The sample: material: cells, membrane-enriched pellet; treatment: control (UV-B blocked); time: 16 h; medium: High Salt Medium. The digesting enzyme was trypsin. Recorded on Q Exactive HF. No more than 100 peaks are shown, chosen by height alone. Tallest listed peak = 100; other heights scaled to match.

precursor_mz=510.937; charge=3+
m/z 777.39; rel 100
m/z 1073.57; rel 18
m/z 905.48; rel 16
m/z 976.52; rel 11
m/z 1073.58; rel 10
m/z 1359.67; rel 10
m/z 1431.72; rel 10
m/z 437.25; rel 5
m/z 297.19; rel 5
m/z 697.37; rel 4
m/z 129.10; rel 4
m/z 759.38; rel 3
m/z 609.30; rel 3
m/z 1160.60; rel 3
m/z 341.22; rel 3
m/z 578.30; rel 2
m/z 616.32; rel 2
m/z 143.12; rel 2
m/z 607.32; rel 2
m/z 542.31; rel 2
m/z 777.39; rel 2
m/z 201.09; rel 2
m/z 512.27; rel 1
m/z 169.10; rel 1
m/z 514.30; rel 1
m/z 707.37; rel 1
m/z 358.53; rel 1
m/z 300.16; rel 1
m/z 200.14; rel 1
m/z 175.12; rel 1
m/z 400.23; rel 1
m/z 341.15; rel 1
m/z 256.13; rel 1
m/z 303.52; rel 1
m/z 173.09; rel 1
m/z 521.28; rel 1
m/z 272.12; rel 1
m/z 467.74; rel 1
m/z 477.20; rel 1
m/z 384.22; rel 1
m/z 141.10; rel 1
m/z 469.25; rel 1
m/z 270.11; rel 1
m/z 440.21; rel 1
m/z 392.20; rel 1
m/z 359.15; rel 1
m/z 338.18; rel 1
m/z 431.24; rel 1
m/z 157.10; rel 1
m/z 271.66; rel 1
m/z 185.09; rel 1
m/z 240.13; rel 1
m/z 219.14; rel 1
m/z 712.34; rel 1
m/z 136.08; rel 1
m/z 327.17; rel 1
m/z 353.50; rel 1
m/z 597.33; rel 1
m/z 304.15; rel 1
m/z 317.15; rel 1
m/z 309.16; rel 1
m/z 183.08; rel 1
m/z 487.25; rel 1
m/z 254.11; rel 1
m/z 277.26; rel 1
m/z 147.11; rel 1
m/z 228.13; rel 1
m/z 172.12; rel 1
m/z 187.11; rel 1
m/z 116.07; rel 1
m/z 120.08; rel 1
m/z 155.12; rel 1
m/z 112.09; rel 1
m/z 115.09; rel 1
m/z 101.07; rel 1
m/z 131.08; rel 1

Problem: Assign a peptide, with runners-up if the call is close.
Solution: VAEASPAKPAGDVYR (99%)

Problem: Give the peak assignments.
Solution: y1 (175.12), y2 (338.18), y3 (437.25), y5 (609.30), y7 (777.39), y8 (905.48), y9 (976.52), y10 (1073.57), y11 (1160.60), y12^2 (616.32), y14 (1431.72), b3 (300.16), y7-18 (759.38), y12-18^2 (607.32), b5-18 (440.21), a2 (143.12), internal-PA-28 (141.10), internal-SP-28 (157.10), internal-PA (169.10), internal-AE-28 (173.09), internal-AE-18 (183.08), internal-SP (185.09), internal-AK (200.14), internal-AE (201.09), internal-AEA-18 (254.11), internal-ASP (256.13), internal-AEA (272.12), internal-PAK (297.19), internal-PAGD (341.15), internal-AEAS (359.15), internal-SPAK (384.22), imm R-17 (112.09), imm Y (136.08)